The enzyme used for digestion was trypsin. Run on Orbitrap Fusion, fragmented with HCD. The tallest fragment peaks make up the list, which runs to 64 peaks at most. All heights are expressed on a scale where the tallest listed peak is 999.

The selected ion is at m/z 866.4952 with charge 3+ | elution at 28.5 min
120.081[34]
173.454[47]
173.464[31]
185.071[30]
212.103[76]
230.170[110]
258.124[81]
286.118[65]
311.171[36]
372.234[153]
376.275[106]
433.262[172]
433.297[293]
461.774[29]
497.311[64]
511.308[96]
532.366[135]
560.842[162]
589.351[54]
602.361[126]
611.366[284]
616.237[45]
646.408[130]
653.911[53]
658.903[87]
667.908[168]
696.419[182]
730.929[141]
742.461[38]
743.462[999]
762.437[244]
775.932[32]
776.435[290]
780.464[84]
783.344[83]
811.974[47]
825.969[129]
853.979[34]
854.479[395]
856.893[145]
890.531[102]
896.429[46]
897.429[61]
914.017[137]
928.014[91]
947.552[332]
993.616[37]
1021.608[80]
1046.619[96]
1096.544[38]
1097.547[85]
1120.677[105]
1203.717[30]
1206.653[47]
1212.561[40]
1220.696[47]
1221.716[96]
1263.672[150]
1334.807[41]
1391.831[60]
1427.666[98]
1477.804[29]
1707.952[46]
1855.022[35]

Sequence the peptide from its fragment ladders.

Taking the precursor at m/z 866.4952 with its charge of 3+, we get a neutral mass of 2596.464 Da.

y series (read from the C-terminus; start 19.018, water plus a proton):
y1 376.275: +357.257 = K(+229.16)
y2 433.297: +57.022 = G
y3 532.366: +99.069 = V
y4 646.408: +114.042 = N
y5 743.462: +97.054 = P
y6 890.531: +147.069 = F
y7 947.552: +57.021 = G
y8 1046.619: +99.067 = V
y9 1206.653: +160.034 = C(+57.02)
y10 1263.672: +57.019 = G
y12 1477.804: +214.132 = possibly L/I + T
From the last y ion up to MH+: 1119.67 = a gap that this step does not resolve

Stepping through the b ions from the N-terminus, beginning from a proton (1.007):
b ion 1021.608: +1020.601 = a gap that this step does not resolve
b ion 1120.677: +99.069 = V
b ion 1221.716: +101.039 = T
b ion 1334.807: +113.091 = L/I
b ion 1391.831: +57.024 = G
b ion 1707.952: +316.121 = possibly C(+57.02) + R
b ion 1855.022: +147.070 = F

Together the steps give {1020.601}VTLGC(cam)VGFPNVGK(tmt), with each open stretch written as its mass. L = Leu or Ile.

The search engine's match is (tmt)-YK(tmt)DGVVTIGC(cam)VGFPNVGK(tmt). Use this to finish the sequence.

1020.601 Da is (tmt)-YK(tmt)DGV, whose residues add up to 1020.601.
The peptide's calculated mass is 2596.466 Da.

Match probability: 99%
Fragment ions: [(376.275, "y1"), (433.297, "y2"), (532.366, "y3"), (646.408, "y4"), (743.462, "y5"), (372.234, "y5++"), (890.531, "y6"), (947.552, "y7"), (1046.619, "y8"), (1206.653, "y9"), (1263.672, "y10"), (1477.804, "y12"), (433.262, "b3++"), (461.774, "b4++"), (1021.608, "b5"), (511.308, "b5++"), (1120.677, "b6"), (560.842, "b6++"), (1221.716, "b7"), (611.366, "b7++"), (1334.807, "b8"), (667.908, "b8++"), (1391.831, "b9"), (696.419, "b9++"), (776.435, "b10++"), (825.969, "b11++"), (1707.952, "b12"), (854.479, "b12++"), (1855.022, "b13"), (928.014, "b13++"), (1203.717, "b7-H2O"), (602.361, "b7-H2O++"), (658.903, "b8-H2O++"), (993.616, "a5"), (212.103, "internal PN"), (311.171, "internal PNV"), (120.081, "imm. F"), (230.170, "whole tag")]